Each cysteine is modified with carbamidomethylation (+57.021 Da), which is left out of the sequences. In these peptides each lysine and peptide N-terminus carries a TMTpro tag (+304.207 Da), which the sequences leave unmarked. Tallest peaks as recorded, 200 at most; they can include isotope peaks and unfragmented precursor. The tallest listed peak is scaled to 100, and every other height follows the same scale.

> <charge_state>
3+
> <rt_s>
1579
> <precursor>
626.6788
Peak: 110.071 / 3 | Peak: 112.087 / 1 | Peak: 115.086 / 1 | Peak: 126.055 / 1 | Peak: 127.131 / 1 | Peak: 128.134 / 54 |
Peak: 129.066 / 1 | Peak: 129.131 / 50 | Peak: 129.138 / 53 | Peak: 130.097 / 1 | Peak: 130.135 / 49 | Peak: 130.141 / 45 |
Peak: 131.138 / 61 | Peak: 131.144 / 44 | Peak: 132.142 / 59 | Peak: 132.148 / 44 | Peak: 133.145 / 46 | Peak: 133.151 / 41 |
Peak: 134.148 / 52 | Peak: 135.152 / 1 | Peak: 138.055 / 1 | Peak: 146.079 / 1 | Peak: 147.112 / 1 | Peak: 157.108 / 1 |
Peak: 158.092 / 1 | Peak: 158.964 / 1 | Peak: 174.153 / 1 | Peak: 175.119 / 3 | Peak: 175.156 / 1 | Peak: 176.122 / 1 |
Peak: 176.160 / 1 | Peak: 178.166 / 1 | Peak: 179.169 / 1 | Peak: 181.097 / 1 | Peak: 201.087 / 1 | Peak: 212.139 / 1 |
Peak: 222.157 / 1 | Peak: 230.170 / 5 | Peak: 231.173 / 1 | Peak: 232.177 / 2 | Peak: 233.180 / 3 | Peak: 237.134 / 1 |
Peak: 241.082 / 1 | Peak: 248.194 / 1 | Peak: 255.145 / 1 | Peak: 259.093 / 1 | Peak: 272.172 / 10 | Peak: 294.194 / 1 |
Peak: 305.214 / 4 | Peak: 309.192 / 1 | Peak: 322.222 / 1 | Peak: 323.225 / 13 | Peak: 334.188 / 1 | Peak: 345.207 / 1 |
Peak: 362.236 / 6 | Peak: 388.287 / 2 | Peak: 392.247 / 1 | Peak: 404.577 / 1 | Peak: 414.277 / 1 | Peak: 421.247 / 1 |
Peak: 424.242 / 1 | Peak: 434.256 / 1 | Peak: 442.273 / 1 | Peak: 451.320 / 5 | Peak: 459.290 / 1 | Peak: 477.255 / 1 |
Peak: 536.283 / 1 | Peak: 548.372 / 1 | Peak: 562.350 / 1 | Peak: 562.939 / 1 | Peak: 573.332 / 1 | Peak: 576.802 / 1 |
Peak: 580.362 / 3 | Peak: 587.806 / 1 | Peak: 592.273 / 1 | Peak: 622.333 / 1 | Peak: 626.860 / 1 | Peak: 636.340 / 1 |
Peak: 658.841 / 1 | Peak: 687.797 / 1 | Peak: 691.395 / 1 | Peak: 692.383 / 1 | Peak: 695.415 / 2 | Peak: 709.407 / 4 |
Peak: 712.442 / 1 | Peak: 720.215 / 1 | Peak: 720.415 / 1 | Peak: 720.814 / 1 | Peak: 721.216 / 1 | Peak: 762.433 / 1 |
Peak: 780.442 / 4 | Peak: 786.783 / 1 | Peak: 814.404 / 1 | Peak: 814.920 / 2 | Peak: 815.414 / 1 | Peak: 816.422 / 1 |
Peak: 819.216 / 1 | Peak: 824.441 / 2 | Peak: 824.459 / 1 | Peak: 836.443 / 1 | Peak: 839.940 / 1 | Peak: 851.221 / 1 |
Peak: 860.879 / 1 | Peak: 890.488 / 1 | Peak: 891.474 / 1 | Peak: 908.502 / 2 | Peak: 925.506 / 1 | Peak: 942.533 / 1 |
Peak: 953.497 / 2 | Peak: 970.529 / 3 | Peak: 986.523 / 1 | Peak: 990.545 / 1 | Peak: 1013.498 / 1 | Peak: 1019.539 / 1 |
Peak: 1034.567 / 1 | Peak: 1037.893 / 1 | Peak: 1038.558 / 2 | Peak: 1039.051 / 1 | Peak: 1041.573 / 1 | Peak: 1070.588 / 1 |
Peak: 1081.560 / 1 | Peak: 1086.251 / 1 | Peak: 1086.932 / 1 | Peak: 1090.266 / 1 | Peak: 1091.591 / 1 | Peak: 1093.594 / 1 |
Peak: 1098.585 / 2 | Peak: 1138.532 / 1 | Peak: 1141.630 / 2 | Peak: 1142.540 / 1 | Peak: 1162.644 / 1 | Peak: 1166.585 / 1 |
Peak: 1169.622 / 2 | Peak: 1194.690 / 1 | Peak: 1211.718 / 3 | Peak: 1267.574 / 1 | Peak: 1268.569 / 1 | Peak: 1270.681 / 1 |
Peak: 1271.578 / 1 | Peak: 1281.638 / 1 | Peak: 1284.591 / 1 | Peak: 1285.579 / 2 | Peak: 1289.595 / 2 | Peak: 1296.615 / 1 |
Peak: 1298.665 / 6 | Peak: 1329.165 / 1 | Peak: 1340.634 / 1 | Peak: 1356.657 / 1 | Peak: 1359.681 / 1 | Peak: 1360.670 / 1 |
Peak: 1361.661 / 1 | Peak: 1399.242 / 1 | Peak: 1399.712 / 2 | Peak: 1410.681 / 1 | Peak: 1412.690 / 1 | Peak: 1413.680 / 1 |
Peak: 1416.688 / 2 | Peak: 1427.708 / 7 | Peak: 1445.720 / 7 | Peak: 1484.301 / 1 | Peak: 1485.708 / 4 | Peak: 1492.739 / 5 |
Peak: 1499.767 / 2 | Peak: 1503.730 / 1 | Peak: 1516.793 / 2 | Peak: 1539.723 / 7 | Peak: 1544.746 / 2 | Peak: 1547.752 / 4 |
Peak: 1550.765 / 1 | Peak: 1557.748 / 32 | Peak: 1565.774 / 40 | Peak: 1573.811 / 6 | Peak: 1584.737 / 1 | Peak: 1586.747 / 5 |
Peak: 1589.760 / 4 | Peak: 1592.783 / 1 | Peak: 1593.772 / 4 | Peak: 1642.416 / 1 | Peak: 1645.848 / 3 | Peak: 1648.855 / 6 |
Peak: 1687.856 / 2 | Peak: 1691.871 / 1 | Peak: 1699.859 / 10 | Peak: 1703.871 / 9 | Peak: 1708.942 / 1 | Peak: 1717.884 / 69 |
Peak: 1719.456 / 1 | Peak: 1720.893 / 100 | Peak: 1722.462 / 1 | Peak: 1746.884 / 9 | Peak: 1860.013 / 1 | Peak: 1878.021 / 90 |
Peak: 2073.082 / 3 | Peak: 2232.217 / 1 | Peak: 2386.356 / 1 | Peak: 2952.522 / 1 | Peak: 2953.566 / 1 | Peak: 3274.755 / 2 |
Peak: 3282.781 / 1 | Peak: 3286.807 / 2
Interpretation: GPPREEQAEEK [0.90]
Modifications: only the fixed ones
Formula: C68[13C]14H134N18[15N]4O27
Precursor error: +0.3 ppm
Share of listed intensity explained: 63%
Backbone bonds with an ion: 9 of 10
Measured neutral mass: 1877.015 Da
Fragment ions: prec = 1878.021, reporter = 131.138, reporter = 132.142, reporter = 128.134, reporter = 129.138, reporter = 134.148, reporter = 129.131, reporter = 130.135, reporter = 133.145, reporter = 130.141, reporter = 131.144, reporter = 132.148, reporter = 133.151, b10 = 1427.708, b1 = 362.236, b9 = 1298.665, y1 = 451.320, intact tag = 305.214, y4 = 780.442, y3 = 709.407, y2 = 580.362, b6 = 970.529, a10 = 1399.712, b4-NH3 = 695.415, y10 = 1516.793, b8 = 1169.622, y5 = 908.502, y10-NH3 = 1499.767, b7 = 1098.585, b6-NH3 = 953.497, a8 = 1141.630, a6 = 942.533, b5-NH3 = 824.459, y5-NH3 = 891.474, b4 = 712.442, y7 = 1166.585, imm(R-NH3) = 112.087, y3-H2O = 691.395, y3-NH3 = 692.383, reporter = 127.131, y2-H2O = 562.350, b7-NH3 = 1081.560, b2 = 459.290, b8-NH3++ = 576.802, b9-NH3 = 1281.638, y5-H2O = 890.488, reporter = 135.152, b6-NH3++ = 477.255, y6-H2O = 1019.539, y4-H2O = 762.433, a7 = 1070.588, b5++ = 421.247, b10-NH3 = 1410.681

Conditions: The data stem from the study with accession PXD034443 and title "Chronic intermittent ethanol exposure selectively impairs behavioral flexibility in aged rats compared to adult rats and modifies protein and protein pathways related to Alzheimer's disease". Source organism: Rattus norvegicus. Cleavage enzyme: trypsin. What were the spectra measured on? Q Exactive HF.